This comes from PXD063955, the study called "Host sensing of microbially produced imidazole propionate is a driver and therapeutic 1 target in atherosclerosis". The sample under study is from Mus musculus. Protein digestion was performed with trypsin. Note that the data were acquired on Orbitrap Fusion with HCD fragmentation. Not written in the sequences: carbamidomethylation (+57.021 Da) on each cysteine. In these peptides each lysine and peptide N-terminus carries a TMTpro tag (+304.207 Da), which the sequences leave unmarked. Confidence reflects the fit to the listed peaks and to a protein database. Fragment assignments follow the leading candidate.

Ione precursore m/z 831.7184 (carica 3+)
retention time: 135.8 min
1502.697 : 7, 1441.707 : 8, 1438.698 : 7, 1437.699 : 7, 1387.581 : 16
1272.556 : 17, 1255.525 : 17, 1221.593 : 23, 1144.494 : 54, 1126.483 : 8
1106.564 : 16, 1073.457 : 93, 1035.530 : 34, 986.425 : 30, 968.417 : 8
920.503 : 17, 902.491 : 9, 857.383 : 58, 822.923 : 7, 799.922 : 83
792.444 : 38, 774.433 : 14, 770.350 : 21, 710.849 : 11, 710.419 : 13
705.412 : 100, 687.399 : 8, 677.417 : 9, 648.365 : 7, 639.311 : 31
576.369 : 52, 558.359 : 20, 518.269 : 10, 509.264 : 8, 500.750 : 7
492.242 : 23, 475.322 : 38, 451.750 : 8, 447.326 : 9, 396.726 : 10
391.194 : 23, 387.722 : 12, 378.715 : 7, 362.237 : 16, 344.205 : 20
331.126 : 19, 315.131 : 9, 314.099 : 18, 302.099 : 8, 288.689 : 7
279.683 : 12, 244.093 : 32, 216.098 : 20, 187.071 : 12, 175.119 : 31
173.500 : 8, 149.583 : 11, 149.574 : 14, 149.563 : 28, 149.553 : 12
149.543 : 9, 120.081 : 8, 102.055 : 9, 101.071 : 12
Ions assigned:
- imm Q, 101.071
- imm E, 102.055
- imm F, 120.081
- y1, 175.119
- int. DA, 187.071
- int. SQ, 216.098
- int. QD, 244.093
- int. DAD, 302.099
- int. QDA, 315.131
- int. SQD, 331.126
- b1, 362.237
- y3, 391.194
- a2, 447.326
- b2, 475.322
- y4, 492.242
- b3-H2O, 558.359
- b3, 576.369
- y5, 639.311
- a4, 677.417
- b4-H2O, 687.399
- b4, 705.412
- y6, 770.350
- b5-H2O, 774.433
- b5, 792.444
- y7, 857.383
- b6-H2O, 902.491
- b6, 920.503
- y8-H2O, 968.417
- y8, 986.425
- b7, 1035.530
- y9, 1073.457
- b8, 1106.564
- y10-H2O, 1126.483
- y10, 1144.494
- b9, 1221.593
- y11-NH3, 1255.525
- y11, 1272.556
- y12, 1387.581
Putative peptide: GLTESQDADQASESMFTSER 99%
Modifications: only the fixed ones
Calculated mass: 2492.1298 Da
Precursor mass error: +1.4 ppm
Explained intensity: 73%
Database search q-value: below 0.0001
Source protein: 18S rRNA (guanine-N(7))-methyltransferase (Bud23, Q9CY21)
Protein positions: 215-234
Taxon: Mus musculus
Stretches of unproven order: S18-E19